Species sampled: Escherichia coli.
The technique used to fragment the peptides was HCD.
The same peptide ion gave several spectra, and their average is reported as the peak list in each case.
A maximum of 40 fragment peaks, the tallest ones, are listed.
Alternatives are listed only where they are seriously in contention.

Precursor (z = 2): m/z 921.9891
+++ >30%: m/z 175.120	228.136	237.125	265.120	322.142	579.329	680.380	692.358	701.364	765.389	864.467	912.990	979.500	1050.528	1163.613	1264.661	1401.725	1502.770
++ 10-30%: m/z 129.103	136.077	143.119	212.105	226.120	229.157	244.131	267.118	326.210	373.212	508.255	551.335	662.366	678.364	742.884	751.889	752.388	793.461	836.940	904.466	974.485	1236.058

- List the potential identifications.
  {"GIGLTHTLADVSGLAFDR": 0.99}

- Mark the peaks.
  143.119,a2
175.120,y1
226.120,internal VSG-H2O
228.136,b3
244.131,internal VSG
508.255,y4
551.335,a6
579.329,b6
662.366,b7-H2O
678.364,y6
680.380,b7
692.358,y13-H2O++
701.364,y13++
742.884,y14-H2O++
751.889,y14++
752.388,y14++ 13C
765.389,y7
793.461,b8
836.940,y16++
912.990,precursor-H2O++
1050.528,y10
1163.613,y11
1264.661,y12
1401.725,y13
1502.770,y14

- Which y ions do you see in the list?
  y1, y4, y6, y7, y10, y11, y12, y13, y14 and y16.